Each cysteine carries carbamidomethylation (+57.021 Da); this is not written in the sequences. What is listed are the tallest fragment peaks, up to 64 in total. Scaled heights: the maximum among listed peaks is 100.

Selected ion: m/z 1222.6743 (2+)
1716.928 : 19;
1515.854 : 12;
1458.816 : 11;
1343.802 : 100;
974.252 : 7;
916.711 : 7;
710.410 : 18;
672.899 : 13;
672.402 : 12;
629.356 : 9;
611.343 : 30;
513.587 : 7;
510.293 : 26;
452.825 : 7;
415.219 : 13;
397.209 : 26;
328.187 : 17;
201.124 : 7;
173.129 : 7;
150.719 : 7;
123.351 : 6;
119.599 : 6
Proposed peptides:
#1 [Acetyl]-ATLSLTVNSGDPPLGALLAVEHVK | 0.90
Elemental formula: C109H182N28O35; Explained intensity: 87%; Backbone bonds with an ion: 8 of 23; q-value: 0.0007; Taxon: Homo sapiens; Neutral mass: 2443.334 Da
Assigned peaks: 1343.80 = y13 | 611.34 = y5 | 510.29 = b5-H2O | 397.21 = b4-H2O | 1716.93 = y17 | 710.41 = b7-H2O | 328.19 = b3 | 415.22 = b4 | 672.90 = y13 2+ M+1 | 1515.85 = y15 | 672.40 = y13 2+ | 1458.82 = y14 | 629.36 = b6 | 201.12 = LS internal | 173.13 = LS-CO internal

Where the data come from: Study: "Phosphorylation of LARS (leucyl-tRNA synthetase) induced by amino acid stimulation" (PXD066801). Species sampled: Homo sapiens. Experimental condition: strain: HEK293T; material: cells; genotype: overexpression of FLAG-tagged LARS; extract: anti-FLAG affinity purification, in-gel digest of LARS band. Digestion enzyme: trypsin. Source instrument: Orbitrap Eclipse.